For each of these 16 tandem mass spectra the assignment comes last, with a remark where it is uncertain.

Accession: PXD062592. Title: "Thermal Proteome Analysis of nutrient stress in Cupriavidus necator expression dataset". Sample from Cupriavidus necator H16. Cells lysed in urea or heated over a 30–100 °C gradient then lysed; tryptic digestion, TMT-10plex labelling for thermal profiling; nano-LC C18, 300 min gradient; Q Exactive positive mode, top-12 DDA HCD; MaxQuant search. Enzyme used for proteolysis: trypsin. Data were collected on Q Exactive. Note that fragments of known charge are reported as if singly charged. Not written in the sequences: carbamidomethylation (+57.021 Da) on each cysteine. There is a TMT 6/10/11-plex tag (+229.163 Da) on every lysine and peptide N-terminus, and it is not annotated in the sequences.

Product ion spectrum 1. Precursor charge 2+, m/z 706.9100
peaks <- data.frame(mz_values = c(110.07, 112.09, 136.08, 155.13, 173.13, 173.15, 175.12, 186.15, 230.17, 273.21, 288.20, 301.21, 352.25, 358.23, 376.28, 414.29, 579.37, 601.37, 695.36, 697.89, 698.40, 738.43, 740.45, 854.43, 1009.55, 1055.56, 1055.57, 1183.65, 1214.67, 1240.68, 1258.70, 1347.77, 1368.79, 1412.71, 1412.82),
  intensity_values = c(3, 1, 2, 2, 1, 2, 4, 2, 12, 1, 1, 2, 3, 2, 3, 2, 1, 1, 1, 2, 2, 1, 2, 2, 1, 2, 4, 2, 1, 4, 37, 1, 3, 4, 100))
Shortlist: {"QSVETGLAK with a sodium ion in place of a proton (+21.982 Da); the site is not settled": "speculative"}
Fragment matches: 376.28 is y1; 1055.57 is y8; 358.23 is b1; 695.36 is b4; 697.89 is parent-H2O²⁺; 698.40 is parent-NH3²⁺; 1412.82 is parent; 230.17 is intact tag

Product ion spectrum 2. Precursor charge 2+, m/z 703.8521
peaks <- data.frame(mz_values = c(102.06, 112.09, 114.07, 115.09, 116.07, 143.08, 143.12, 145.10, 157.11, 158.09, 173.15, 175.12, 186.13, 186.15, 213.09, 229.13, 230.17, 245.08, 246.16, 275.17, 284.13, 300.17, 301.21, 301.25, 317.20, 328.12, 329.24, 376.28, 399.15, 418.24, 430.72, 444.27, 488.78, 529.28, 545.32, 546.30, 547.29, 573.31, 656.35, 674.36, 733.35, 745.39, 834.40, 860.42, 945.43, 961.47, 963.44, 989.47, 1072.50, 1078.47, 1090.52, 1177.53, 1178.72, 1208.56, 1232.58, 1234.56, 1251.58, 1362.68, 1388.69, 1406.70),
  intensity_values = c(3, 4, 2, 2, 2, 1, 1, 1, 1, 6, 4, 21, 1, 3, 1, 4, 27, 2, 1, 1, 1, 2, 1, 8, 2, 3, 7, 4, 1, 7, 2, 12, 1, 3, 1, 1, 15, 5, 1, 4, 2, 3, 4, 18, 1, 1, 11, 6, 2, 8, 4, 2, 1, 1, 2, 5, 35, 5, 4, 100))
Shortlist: {"VDETADQ[+0.9840]TAAR": "firm"}
Mods: deamidation on Q7
Fragment matches: 175.12 is y1; 246.16 is y2; 317.20 is y3; 418.24 is y4; 547.29 is y5; 733.35 is y7; 834.40 is y8; 963.44 is y9; 1078.47 is y10; 329.24 is b1; 444.27 is b2; 573.31 is b3; 674.36 is b4; 745.39 is b5; 860.42 is b6; 989.47 is b7; 1090.52 is b8; 1232.58 is b10; 157.11 is y1-H2O; 158.09 is y1-NH3; 229.13 is y2-NH3; 300.17 is y3-NH3; 529.28 is y5-H2O; 945.43 is y9-H2O; 656.35 is b4-H2O; 1072.50 is b8-H2O; 301.25 is a1; 545.32 is a3; 961.47 is a7; 1406.70 is parent; 115.09 is internal AA-CO; 143.08 is internal AA; 245.08 is internal DE; 102.06 is immonium E; 112.09 is immonium R-NH3; 230.17 is intact tag

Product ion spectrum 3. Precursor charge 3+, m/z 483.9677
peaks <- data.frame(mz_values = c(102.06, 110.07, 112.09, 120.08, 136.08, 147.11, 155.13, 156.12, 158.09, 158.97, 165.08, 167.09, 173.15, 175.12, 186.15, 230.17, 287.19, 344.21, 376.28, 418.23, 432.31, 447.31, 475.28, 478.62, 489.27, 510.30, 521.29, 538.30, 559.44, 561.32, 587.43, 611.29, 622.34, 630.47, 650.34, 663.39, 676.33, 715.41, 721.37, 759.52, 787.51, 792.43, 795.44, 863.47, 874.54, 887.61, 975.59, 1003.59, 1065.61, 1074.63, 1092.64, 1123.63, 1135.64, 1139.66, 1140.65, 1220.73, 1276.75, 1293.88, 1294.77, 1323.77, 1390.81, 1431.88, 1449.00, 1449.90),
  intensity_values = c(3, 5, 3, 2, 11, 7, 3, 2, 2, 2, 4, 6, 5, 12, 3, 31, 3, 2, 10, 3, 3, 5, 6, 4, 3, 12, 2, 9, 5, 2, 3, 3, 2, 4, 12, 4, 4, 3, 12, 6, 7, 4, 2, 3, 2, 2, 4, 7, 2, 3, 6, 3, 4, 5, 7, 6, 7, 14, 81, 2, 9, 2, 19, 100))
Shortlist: {"KAESQ[+0.9840]AK": "good"}
Mods: deamidation on Q5
Fragment matches: 376.28 is y1; 447.31 is y2; 663.39 is y4; 792.43 is y5; 863.47 is y6; 587.43 is b1; 787.51 is b3; 874.54 is b4; 1003.59 is b5; 1074.63 is b6; 559.44 is a1; 630.47 is a2; 759.52 is a3; 975.59 is a5; 1449.90 is parent; 102.06 is immonium E; 230.17 is intact tag

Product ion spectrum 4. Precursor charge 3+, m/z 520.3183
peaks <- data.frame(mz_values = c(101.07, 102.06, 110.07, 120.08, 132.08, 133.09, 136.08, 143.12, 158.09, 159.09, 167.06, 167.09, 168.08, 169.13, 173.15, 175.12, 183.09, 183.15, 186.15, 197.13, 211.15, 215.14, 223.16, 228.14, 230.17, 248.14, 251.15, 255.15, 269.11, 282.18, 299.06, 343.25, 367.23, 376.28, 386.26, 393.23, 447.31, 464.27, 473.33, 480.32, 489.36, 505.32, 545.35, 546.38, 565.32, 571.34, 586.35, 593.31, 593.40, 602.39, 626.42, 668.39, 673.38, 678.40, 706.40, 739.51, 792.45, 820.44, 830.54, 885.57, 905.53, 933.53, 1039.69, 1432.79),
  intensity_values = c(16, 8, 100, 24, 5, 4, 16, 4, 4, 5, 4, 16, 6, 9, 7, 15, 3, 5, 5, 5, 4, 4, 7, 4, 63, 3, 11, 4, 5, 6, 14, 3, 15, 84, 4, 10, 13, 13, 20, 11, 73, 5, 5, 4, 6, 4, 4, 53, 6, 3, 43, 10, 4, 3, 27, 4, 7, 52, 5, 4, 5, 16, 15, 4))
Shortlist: {"YAEINLHLK": "firm"}
Mods: only the fixed ones
Fragment matches: 376.28 is y1; 489.36 is y2; 626.42 is y3; 739.51 is y4; 393.23 is b1; 464.27 is b2; 593.31 is b3; 706.40 is b4; 820.44 is b5; 933.53 is b6; 565.32 is a3; 678.40 is a4; 792.45 is a5; 905.53 is a6; 223.16 is internal LH-CO; 228.14 is internal IN; 251.15 is internal LH; 102.06 is immonium E; 110.07 is immonium H; 136.08 is immonium Y; 230.17 is intact tag

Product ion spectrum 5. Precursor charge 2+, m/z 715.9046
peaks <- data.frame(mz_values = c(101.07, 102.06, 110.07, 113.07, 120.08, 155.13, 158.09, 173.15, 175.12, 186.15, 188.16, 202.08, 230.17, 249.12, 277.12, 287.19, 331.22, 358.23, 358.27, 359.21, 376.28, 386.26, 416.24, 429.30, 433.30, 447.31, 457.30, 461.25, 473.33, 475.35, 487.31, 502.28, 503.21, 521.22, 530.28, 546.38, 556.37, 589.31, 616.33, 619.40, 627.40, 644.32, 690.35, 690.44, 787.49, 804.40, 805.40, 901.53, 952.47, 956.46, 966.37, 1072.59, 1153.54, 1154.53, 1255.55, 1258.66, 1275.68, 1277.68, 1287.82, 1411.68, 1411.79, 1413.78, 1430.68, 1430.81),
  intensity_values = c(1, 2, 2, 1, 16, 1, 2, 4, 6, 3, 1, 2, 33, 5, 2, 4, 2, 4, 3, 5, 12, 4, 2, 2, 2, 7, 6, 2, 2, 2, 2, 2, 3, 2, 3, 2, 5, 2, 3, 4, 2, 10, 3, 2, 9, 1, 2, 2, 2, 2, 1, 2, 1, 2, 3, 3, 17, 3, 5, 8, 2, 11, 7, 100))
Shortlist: {"EGNNPAGSVK": "firm"}
Mods: only the fixed ones
Fragment matches: 376.28 is y1; 475.35 is y2; 619.40 is y4; 690.44 is y5; 787.49 is y6; 901.53 is y7; 1072.59 is y9; 359.21 is b1; 416.24 is b2; 530.28 is b3; 644.32 is b4; 956.46 is b8; 358.27 is y1-H2O; 331.22 is a1; 502.28 is a3; 616.33 is a4; 1430.81 is parent; 102.06 is immonium E; 230.17 is intact tag

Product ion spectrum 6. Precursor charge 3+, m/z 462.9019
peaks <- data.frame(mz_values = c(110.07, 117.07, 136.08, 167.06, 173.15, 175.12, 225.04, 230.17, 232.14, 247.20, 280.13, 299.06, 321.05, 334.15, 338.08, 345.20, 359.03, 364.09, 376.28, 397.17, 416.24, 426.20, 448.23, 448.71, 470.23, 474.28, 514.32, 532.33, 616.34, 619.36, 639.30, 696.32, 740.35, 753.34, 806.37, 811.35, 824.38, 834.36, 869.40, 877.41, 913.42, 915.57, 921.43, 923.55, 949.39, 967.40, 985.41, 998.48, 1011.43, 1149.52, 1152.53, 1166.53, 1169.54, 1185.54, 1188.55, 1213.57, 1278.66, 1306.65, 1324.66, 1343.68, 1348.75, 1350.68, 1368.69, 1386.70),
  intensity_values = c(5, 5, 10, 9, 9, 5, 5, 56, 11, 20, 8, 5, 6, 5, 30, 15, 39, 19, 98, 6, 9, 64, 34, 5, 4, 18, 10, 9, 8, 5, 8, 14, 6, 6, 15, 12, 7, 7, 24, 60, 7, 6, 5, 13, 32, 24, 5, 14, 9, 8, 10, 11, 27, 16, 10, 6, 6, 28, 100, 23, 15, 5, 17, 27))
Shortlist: not identified

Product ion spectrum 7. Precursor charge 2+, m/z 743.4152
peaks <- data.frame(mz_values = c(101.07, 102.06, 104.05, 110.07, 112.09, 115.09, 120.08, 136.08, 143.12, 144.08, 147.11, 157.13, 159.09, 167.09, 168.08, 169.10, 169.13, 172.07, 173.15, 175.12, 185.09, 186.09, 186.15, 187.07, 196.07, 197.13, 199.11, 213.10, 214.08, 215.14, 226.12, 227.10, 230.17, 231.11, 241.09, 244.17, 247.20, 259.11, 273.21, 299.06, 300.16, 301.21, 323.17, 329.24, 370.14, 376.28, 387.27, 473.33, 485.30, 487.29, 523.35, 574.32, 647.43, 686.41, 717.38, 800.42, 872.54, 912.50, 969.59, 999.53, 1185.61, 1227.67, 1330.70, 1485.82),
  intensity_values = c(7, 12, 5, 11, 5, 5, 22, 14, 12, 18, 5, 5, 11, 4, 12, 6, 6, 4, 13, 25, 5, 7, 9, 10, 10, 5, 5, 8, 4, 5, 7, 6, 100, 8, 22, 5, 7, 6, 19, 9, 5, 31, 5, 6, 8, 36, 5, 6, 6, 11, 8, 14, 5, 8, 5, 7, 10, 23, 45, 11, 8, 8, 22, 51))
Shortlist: {"AWSPEYFK": "good"}
Mods: only the fixed ones
Fragment matches: 376.28 is y1; 523.35 is y2; 686.41 is y3; 912.50 is y5; 999.53 is y6; 1185.61 is y7; 301.21 is b1; 487.29 is b2; 574.32 is b3; 800.42 is b5; 273.21 is a1; 1485.82 is parent; 102.06 is immonium E; 120.08 is immonium F; 136.08 is immonium Y; 159.09 is immonium W; 230.17 is intact tag

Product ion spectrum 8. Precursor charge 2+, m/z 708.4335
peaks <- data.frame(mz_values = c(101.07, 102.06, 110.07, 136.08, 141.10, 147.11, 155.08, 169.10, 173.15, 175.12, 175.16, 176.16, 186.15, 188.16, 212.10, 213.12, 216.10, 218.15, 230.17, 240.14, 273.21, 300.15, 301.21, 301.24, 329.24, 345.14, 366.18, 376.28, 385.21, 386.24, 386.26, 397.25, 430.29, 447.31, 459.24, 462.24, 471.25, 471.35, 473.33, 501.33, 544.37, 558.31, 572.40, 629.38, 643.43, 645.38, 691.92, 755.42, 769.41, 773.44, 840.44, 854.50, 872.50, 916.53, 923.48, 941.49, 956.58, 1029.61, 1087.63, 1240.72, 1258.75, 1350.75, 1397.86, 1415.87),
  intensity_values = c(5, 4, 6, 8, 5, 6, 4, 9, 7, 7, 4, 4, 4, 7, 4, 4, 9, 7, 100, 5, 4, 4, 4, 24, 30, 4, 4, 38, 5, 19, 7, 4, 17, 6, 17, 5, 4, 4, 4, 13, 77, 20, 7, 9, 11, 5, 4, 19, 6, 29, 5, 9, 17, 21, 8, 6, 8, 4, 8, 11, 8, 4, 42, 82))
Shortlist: none found

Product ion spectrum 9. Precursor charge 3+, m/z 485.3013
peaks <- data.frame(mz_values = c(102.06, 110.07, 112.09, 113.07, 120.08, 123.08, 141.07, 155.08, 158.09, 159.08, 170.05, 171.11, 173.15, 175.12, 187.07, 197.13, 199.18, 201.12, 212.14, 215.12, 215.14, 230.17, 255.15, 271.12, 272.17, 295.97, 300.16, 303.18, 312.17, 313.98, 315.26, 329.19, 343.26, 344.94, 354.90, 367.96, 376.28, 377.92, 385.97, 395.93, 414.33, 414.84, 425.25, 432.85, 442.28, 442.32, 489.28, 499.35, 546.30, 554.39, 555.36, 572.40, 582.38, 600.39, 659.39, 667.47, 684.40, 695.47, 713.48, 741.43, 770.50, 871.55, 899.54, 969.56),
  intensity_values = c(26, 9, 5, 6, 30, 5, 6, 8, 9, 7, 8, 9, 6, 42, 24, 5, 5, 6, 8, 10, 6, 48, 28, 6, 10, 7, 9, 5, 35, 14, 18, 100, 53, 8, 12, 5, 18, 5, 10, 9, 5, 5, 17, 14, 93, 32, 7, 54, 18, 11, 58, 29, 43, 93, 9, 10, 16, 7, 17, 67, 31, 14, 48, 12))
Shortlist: {"IVGTLGQ[+0.9840]ILGPR": "firm"}
Mods: deamidation on Q7
Fragment matches: 175.12 is y1; 272.17 is y2; 329.19 is y3; 442.28 is y4; 555.36 is y5; 684.40 is y6; 741.43 is y7; 343.26 is b1; 442.32 is b2; 499.35 is b3; 600.39 is b4; 713.48 is b5; 770.50 is b6; 899.54 is b7; 158.09 is y1-NH3; 255.15 is y2-NH3; 312.17 is y3-NH3; 425.25 is y4-NH3; 582.38 is b4-H2O; 695.47 is b5-H2O; 315.26 is a1; 414.33 is a2; 572.40 is a4; 871.55 is a7; 141.07 is internal GT-H2O; 155.08 is internal GP; 159.08 is internal GT; 171.11 is internal LG; 187.07 is internal GQ[+0.9840]; 197.13 is internal TL-H2O; 215.14 is internal TL; 300.16 is internal LGQ[+0.9840]; 112.09 is immonium R-NH3; 230.17 is intact tag

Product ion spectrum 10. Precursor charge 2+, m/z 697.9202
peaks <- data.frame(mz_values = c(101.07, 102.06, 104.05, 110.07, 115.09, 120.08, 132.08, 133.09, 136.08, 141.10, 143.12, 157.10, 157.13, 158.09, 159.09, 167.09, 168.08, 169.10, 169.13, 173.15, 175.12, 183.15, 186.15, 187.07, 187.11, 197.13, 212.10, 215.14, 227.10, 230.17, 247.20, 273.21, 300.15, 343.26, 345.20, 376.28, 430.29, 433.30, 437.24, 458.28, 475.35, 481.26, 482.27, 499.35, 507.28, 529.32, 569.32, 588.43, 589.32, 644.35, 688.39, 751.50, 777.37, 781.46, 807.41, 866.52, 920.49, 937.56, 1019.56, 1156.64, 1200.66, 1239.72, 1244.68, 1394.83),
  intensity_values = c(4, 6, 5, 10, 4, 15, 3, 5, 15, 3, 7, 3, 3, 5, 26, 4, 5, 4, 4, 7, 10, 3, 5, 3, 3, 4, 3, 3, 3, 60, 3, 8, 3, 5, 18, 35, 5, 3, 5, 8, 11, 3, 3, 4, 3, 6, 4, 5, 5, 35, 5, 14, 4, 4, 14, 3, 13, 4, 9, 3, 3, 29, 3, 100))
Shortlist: {"DLADYLVK": "firm"}
Mods: only the fixed ones
Fragment matches: 376.28 is y1; 475.35 is y2; 588.43 is y3; 751.50 is y4; 866.52 is y5; 937.56 is y6; 345.20 is b1; 458.28 is b2; 529.32 is b3; 644.35 is b4; 807.41 is b5; 920.49 is b6; 1019.56 is b7; 430.29 is a2; 1394.83 is parent; 300.15 is internal LAD; 136.08 is immonium Y; 230.17 is intact tag

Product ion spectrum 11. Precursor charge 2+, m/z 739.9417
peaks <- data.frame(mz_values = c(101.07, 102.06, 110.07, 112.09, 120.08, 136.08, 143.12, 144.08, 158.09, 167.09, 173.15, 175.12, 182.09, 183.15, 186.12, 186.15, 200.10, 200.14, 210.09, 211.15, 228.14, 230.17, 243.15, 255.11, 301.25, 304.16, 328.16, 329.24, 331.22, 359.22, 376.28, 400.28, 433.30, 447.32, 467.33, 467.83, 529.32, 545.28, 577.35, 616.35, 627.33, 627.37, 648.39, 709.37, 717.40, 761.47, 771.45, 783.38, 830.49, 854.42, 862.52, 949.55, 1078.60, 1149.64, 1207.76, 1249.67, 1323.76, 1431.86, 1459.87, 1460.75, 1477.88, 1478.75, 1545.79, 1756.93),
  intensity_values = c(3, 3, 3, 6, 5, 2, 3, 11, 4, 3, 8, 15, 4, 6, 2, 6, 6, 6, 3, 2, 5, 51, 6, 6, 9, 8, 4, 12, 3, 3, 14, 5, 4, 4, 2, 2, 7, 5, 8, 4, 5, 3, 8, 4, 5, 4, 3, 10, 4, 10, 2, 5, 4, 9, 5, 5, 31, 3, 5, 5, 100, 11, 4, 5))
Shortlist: {"VAESTLAGSGK selected as M+1": "good"}
Mods: only the fixed ones
Fragment matches: 376.28 is y1; 433.30 is y2; 577.35 is y4; 648.39 is y5; 761.47 is y6; 862.52 is y7; 949.55 is y8; 1078.60 is y9; 1149.64 is y10; 329.24 is b1; 400.28 is b2; 529.32 is b3; 616.35 is b4; 717.40 is b5; 830.49 is b6; 301.25 is a1; 1477.88 is parent; 102.06 is immonium E; 230.17 is intact tag

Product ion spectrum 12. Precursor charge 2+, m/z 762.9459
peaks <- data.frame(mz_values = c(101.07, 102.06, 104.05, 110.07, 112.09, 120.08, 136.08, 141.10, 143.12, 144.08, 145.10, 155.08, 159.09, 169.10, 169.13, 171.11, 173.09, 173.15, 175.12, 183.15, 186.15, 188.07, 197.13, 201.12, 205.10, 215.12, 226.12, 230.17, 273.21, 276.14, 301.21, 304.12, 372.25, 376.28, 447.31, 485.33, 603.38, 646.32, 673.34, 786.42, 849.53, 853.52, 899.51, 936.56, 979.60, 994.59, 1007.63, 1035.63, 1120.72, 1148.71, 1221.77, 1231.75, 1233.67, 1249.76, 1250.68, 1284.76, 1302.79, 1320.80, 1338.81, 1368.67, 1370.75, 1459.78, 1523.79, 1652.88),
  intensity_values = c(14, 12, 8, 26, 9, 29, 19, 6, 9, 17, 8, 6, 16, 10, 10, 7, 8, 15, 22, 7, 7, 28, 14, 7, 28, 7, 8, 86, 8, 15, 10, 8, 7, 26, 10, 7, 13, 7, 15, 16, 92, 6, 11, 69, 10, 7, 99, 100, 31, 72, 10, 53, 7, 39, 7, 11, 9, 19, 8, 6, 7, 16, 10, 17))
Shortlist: {"FKDSVITAW": "firm"}
Mods: only the fixed ones
Fragment matches: 205.10 is y1; 276.14 is y2; 849.53 is b3; 936.56 is b4; 1035.63 is b5; 1148.71 is b6; 1249.76 is b7; 1320.80 is b8; 1231.75 is b7-H2O; 1302.79 is b8-H2O; 1007.63 is a5; 1120.72 is a6; 1221.77 is a7; 145.10 is internal TA-CO; 155.08 is internal TA-H2O; 173.09 is internal TA; 120.08 is immonium F; 159.09 is immonium W; 230.17 is intact tag

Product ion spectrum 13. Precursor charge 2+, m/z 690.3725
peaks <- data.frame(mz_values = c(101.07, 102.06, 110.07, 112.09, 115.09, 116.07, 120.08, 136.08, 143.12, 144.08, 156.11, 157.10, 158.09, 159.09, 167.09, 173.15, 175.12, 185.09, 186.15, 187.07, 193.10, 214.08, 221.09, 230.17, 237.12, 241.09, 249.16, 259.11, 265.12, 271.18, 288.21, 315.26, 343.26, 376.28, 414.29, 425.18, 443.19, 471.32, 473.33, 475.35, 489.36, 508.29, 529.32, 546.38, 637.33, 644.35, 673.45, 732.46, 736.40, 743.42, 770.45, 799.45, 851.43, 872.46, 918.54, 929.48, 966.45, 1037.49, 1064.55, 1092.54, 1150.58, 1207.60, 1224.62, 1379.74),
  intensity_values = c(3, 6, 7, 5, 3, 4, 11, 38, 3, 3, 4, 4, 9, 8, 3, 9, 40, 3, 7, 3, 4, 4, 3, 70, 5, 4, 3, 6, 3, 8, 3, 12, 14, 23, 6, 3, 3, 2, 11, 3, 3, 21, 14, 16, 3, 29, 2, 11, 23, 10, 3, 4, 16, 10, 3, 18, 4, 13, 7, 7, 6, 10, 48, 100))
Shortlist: {"LADDVEGYLR": "firm"}
Mods: only the fixed ones
Fragment matches: 175.12 is y1; 288.21 is y2; 508.29 is y4; 637.33 is y5; 736.40 is y6; 851.43 is y7; 966.45 is y8; 1037.49 is y9; 343.26 is b1; 414.29 is b2; 529.32 is b3; 644.35 is b4; 743.42 is b5; 872.46 is b6; 929.48 is b7; 1092.54 is b8; 158.09 is y1-NH3; 271.18 is y2-NH3; 315.26 is a1; 1064.55 is a8; 1379.74 is parent; 187.07 is internal AD; 193.10 is internal GY-CO; 221.09 is internal GY; 102.06 is immonium E; 112.09 is immonium R-NH3; 136.08 is immonium Y; 230.17 is intact tag

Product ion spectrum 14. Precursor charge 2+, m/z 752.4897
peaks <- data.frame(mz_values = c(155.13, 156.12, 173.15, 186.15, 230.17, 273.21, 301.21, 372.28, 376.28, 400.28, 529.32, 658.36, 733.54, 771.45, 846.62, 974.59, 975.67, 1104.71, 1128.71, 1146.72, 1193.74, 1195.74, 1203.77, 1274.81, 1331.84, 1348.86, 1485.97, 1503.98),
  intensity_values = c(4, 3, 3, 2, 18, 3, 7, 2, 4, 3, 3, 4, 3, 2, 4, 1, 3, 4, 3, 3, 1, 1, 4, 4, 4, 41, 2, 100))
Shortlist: {"AVEELKK": "firm"}
Mods: only the fixed ones
Fragment matches: 376.28 is y1; 733.54 is y2; 846.62 is y3; 975.67 is y4; 1104.71 is y5; 1203.77 is y6; 301.21 is b1; 400.28 is b2; 529.32 is b3; 658.36 is b4; 771.45 is b5; 1128.71 is b6; 273.21 is a1; 372.28 is a2; 1503.98 is parent; 230.17 is intact tag

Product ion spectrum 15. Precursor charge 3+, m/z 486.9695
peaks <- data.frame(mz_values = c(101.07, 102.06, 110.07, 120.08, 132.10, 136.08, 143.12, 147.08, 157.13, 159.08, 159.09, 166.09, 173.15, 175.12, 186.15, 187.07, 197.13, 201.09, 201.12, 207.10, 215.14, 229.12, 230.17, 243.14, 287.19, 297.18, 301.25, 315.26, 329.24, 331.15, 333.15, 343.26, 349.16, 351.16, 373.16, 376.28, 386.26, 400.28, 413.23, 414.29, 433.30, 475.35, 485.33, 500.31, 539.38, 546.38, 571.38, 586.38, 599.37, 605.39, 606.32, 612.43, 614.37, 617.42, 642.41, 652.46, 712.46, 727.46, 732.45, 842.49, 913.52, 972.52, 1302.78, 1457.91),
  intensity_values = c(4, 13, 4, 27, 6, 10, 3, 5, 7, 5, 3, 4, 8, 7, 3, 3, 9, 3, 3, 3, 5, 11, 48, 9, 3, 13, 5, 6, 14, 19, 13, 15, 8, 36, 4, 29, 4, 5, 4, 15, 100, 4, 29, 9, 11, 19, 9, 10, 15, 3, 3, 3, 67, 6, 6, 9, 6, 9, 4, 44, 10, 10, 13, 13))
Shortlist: {"LAAEIDALGK": "firm"}
Mods: only the fixed ones
Fragment matches: 376.28 is y1; 433.30 is y2; 546.38 is y3; 617.42 is y4; 732.45 is y5; 343.26 is b1; 414.29 is b2; 485.33 is b3; 614.37 is b4; 727.46 is b5; 842.49 is b6; 913.52 is b7; 315.26 is a1; 586.38 is a4; 159.08 is internal DA-CO; 187.07 is internal DA; 201.09 is internal AE; 201.12 is internal ID-CO; 215.14 is internal EI-CO; 229.12 is internal ID; 243.14 is internal EI; 102.06 is immonium E; 230.17 is intact tag

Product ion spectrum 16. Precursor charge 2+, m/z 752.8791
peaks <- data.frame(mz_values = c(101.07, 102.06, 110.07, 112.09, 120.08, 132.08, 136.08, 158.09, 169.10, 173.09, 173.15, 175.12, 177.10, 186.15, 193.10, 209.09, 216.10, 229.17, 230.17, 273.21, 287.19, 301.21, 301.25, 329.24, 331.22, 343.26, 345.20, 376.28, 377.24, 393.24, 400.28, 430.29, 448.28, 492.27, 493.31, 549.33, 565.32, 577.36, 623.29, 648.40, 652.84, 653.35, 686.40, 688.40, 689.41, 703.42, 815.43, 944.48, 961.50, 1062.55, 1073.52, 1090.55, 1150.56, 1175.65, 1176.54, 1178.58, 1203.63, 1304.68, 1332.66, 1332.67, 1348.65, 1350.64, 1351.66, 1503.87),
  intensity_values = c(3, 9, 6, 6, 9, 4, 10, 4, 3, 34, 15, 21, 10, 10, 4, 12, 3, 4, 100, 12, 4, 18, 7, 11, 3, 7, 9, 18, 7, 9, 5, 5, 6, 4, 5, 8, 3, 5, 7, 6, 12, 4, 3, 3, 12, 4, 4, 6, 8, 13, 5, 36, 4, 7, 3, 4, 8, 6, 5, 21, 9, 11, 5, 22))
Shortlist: {"VSMREEEIEPG": "firm"}
Mods: only the fixed ones
Fragment matches: 173.09 is y2; 1176.54 is y10; 329.24 is b1; 703.42 is b4; 961.50 is b6; 1090.55 is b7; 1203.63 is b8; 1332.67 is b9; 686.40 is b4-NH3; 815.43 is b5-NH3; 944.48 is b6-NH3; 1073.52 is b7-NH3; 301.25 is a1; 1062.55 is a7; 1304.68 is a9; 102.06 is immonium E; 112.09 is immonium R-NH3; 230.17 is intact tag